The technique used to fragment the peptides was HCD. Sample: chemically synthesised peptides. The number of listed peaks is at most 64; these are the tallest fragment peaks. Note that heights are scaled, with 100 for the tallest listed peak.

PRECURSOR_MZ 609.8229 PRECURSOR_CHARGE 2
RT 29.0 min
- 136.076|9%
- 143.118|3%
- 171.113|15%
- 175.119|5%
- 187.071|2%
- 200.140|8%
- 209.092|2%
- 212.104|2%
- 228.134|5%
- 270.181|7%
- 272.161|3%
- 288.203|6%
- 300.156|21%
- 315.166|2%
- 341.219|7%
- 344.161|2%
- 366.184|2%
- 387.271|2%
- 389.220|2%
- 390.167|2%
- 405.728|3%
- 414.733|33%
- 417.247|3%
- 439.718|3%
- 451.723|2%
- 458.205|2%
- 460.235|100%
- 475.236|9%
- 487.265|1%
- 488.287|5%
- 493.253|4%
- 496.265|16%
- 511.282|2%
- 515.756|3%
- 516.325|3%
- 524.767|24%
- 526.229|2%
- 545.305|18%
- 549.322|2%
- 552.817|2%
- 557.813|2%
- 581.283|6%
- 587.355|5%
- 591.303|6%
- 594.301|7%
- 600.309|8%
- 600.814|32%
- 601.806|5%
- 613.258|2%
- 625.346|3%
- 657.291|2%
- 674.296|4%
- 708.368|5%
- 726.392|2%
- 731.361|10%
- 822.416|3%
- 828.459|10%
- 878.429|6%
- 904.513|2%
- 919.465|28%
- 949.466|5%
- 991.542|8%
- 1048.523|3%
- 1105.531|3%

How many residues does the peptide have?
Number of residues: 11.

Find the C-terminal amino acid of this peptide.
Arginine (R)

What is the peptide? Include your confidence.
AVVAFHTGNFR (0.99)

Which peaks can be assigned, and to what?
a2 = 143.118, b2 = 171.113, y1 = 175.119, b3 = 270.181, b4 = 341.219, y6++ = 366.184, y7++ = 439.718, y8++ = 475.236, b5 = 488.287, y4 = 493.253, y9++ = 524.767, y5 = 594.301, p-H2O++ = 600.814, b6 = 625.346, b7 = 726.392, y6 = 731.361, y7 = 878.429, y8 = 949.466
Likely interfering peptide: LGEPNYGAEIR/2 at m/z 609.81, with y2 = 288.203, b3 = 300.156, y3 = 417.247, y5 = 545.305, y6 = 708.368, y7 = 822.416, y8 = 919.465, y10 = 1105.531